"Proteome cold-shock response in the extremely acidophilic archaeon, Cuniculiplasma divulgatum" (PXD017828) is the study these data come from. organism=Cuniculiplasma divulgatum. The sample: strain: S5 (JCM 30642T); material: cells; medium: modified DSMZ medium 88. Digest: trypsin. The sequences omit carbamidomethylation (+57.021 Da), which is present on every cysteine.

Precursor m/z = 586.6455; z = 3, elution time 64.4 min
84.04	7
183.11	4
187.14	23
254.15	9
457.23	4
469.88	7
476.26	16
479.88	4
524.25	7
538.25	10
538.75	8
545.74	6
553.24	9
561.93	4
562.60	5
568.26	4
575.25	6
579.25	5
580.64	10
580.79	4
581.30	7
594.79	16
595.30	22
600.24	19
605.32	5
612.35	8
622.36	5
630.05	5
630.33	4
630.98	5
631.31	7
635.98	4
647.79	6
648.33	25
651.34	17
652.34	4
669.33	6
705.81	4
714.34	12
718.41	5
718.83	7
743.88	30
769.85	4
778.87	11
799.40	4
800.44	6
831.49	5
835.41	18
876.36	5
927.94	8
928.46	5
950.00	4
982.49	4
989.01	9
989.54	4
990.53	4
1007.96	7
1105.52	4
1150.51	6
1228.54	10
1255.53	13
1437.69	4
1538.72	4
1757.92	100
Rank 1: GTIASSLCHILTNSGVK
Confidence in the match: 0.90
PTMs: only the fixed ones | Elemental formula: C74H128N22O25S | Precursor error: +0.3 ppm | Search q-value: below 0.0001 | Protein: CTP synthase (pyrG, A0A1N5S0L3) | Location: 17-33 | Taxon: Cuniculiplasma divulgatum | Observed mass: 1756.915 Da | Order not shown by the fragments: G1-T2, A4-L7, C8-H9, T12-K17
Ion assignments: 605.32 (y6), 718.41 (y7), 831.49 (y8), 743.88 (y14 2+), 800.44 (y15 2+), 630.33 (b7), 476.26 (y9-NH3 2+), 254.15 (b3-H2O), 1437.69 (b14-H2O), 580.64 (parent-H2O 3+), 1757.92 (parent)